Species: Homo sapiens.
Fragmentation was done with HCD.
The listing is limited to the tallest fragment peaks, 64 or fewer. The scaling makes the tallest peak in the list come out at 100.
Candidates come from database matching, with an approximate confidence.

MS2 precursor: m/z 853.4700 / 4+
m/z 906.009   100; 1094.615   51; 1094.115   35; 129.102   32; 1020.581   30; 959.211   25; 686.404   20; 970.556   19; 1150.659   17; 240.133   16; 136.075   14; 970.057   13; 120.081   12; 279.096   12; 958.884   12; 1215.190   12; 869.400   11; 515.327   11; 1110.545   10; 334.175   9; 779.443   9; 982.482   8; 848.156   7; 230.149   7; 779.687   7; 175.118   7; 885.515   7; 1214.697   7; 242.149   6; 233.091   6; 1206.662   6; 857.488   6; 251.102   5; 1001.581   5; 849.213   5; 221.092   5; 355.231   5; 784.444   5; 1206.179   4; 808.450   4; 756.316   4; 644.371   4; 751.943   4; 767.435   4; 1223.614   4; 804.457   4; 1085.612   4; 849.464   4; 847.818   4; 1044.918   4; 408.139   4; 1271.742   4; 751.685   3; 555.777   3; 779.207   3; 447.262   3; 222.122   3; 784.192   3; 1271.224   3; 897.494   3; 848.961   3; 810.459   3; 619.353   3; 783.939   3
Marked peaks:
- y1, 175.118
- y4, 515.327
- y5, 644.371
- y11++, 686.404
- y14++, 857.488
- y15++, 906.009
- y16++, 970.057
- y17++, 1020.581
- y18++, 1094.115
- y19++, 1150.659
- y19+++, 767.435
- y20++, 1214.697
- y21++, 1271.224
- y21+++, 847.818
- y22+++, 885.515
- y24+++, 958.884
- y25+++, 1001.581
- b2, 279.096
- b3, 408.139
- b6, 756.316
- b7, 869.400
- b8, 982.482
- b9, 1110.545
- b9++, 555.777
- b10, 1223.614
- b14++, 848.961
- y15-NH3++, 897.494
- y18-NH3++, 1085.612
- y20-NH3++, 1206.179
- a2, 251.102
- internal-GY, 221.092
- internal-TK, 230.149
- internal-LQ, 242.149
- internal-GYL, 334.175
- internal-LLQ, 355.231
- internal-GYLL, 447.262
- immonium F, 120.081
- immonium Y, 136.075
- y21+++ isotope, 848.156
- b14++ isotope, 849.464
- y24+++ isotope, 959.211
- y16++ isotope, 970.556
- y18++ isotope, 1094.615
- y20++ isotope, 1215.190
Rank 1: YDEKGYLLQIFTKPVQDRPTLFLEVIQR picked at isotope +1
Match probability: 90%
Modifications: none
Calculated monoisotopic mass: 3408.8446 Da
Bonds covered: 16 of 27
Source protein: 4-hydroxyphenylpyruvate dioxygenase (HPD, P32754)
Position in protein: 326-353
Taxon: Homo sapiens
Neutral mass: 3409.851 Da (M+1 peak)
Order taken from the database: Y1-D2, G5-Y6, V15-D17, R18-L23, V25-Q27